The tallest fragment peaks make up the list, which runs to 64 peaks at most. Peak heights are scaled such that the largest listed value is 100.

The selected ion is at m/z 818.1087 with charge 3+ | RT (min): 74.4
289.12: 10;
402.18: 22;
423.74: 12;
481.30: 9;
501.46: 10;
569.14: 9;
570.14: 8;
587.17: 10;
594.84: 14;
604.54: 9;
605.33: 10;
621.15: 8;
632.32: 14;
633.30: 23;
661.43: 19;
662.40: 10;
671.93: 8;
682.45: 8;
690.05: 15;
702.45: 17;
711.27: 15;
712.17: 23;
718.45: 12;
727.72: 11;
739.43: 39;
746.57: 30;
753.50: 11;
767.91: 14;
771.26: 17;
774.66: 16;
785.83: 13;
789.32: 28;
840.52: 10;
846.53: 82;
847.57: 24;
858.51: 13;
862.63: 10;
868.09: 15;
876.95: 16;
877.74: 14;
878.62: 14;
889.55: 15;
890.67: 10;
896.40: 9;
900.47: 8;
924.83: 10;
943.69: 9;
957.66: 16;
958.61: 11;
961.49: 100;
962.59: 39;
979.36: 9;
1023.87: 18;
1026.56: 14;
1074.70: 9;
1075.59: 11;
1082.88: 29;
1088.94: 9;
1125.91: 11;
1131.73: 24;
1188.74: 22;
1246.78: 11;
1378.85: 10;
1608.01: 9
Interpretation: TTTTSLIASVFAAGGLDPTFVIGGR (prob. 0.99)
Modified residues: none
Formula: C110H178N28O35
Precursor mass error: +1.4 ppm
Explained intensity: 62%
Neutral mass: 2451.304 Da
Residues the ladder does not order: T3-L6, A8-V10, F11-A13, P18-F20, G23-R25
Fragment assignments: y9 961.49 | y8 846.53 | y15++ 739.43 | y9 isotope 962.59 | b16++ 746.57 | b22++ 1082.88 | y16++ or b8 789.32 | y8 isotope 847.57 | y11 1131.73 | b13++ 633.30 | y12 1188.74 | y4 402.18 | b14++ 661.43 | b10-H2O 957.66 | b15++ 690.05 | y18++ 868.09 | y12++ 594.84 | b9-H2O 858.51 | b7 718.45 | y8++ 423.74 | y23++ 1125.91 | b10-H2O isotope 958.61 | y5 501.46 | y3 289.12 | y19++ 924.83 | b15 1378.85 | b6 605.33 | y10 1074.70 | y9++ 481.30

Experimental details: Digested with trypsin. Fragments were measured at unit resolution, so match them within 0.5 m/z.